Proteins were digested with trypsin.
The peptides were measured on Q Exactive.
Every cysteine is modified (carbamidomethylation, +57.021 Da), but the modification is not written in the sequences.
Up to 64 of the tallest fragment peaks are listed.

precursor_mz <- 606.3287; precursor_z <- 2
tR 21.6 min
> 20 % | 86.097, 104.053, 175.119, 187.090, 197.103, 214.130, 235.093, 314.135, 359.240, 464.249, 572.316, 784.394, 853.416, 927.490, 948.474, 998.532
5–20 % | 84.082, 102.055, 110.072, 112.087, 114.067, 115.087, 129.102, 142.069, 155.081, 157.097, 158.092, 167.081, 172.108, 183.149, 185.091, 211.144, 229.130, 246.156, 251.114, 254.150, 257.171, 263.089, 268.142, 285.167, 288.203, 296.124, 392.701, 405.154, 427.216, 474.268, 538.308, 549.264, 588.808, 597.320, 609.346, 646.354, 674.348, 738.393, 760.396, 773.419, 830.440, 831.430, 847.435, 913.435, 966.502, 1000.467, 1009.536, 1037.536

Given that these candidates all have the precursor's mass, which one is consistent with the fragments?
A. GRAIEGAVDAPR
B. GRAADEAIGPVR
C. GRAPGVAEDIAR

Answer: C

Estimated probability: 99%
Marked peaks:
* 175.119 = y(1)
* 359.240 = y(3)
* 853.416 = b(9)
* 86.097 = L/I immonium
* 197.103 = b(2)-17
* 927.490 = y(9)
* 214.130 = b(2)
* 464.249 = y(9)^2
* 998.532 = y(10)
* 674.348 = y(6)
* 285.167 = b(3)
* 257.171 = a(3)
* 158.092 = y(1)-17
* 229.130 = y(2)-17
* 474.268 = y(4)
* 427.216 = b(9)^2
* 155.081 = internal-PG
* 830.440 = y(8)
* 1037.536 = b(11)
* 538.308 = b(6)
* 112.087 = R-17 immonium
* 738.393 = b(8)
* 268.142 = b(3)-17
* 966.502 = b(10)
* 246.156 = y(2)
* 129.102 = internal-GV-28
* 157.097 = internal-GV
* 597.320 = p-18^2
* 773.419 = y(7)
* 609.346 = b(7)
* 102.055 = E immonium
* 254.150 = internal-PGV
Likely also present: IPSEPDPATQR (2+), giving b(2) 211.144, y(5) 572.316, y(7) 784.394, y(8) 913.435, y(9) 1000.467